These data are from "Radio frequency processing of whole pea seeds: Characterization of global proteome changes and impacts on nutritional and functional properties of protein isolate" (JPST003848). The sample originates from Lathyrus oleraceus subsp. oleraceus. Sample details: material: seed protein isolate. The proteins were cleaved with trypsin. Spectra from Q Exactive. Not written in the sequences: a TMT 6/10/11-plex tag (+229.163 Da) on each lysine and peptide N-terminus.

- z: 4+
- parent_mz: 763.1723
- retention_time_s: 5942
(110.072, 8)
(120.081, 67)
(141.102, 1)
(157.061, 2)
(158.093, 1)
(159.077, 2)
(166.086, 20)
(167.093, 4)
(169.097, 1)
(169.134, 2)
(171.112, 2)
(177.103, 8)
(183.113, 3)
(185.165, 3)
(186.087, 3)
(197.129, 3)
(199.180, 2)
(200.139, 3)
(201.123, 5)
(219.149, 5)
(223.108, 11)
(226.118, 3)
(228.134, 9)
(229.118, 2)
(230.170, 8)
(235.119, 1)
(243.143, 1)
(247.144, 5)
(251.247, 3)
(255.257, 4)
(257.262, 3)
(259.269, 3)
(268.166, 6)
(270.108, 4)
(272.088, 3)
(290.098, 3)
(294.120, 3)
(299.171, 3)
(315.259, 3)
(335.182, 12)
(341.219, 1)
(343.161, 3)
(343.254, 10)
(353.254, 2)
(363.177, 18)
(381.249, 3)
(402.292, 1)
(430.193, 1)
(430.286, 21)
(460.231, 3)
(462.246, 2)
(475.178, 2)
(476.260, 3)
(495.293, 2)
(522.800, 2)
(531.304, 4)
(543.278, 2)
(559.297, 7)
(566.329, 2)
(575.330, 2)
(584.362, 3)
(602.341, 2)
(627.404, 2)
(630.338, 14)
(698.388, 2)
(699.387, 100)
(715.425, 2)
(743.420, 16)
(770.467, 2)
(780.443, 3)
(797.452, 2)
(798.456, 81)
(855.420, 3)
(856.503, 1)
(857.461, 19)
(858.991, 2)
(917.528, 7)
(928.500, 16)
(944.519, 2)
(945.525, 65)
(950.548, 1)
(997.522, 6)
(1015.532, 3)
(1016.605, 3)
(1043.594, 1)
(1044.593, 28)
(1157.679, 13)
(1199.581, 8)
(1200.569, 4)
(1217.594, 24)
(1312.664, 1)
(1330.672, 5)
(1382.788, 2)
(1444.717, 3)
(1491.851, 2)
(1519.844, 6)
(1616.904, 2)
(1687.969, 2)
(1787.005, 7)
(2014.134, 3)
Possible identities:
1) LSPGDVFVIPAGHPVAINASSDLNLIGF	99%
Mods: only the fixed ones
Monoisotopic mass: 3048.6487 Da
Mass error: +3.7 ppm
Cleavages seen: 16 of 27
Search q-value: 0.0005
Peptide ends: one end was not made by the enzyme
Order not shown by the fragments: P3-G4, P10-G12, V15-A16, A19-I26
Fragment assignments: 166.086 y1, 223.108 y2, 343.254 b1, 430.286 b2, 584.362 b4, 699.387 b5, 798.456 b6, 945.525 b7, 1044.593 b8, 1157.679 b9, 1382.788 b12, 1519.844 b13, 1616.904 b14, 1787.005 b16, 950.548 b17++, 2014.134 b18, 780.443 b6-H2O, 315.259 a1, 402.292 a2, 770.467 a6, 917.528 a7, 1491.851 a13, 141.102 PA-CO internal, 158.093 NA-CO internal, 159.077 AS internal, 169.097 PA internal, 169.134 PV-CO internal, 171.112 VA internal, 186.087 NA internal, 197.129 PV internal, 200.139 IN-CO internal, 201.123 DL-CO internal, 219.149 VF-CO internal, 226.118 PAG internal, 228.134 IN internal, 229.118 DL internal, 235.119 HP internal, 247.144 VF internal, 268.166 PVA internal, 270.108 PGD internal, 272.088 SSD-H2O internal, 290.098 SSD internal, 299.171 AIN internal, 341.219 LNL internal, 343.161 DLN internal, 363.177 PAGH internal, 381.249 VIPA internal, 430.193 SDLN internal, 460.231 PAGHP internal, 495.293 PVAIN internal, 559.297 PAGHPV internal, 566.329 PVAINA internal, 110.072 Imm-H, 120.081 Imm-F, 230.170 intact tag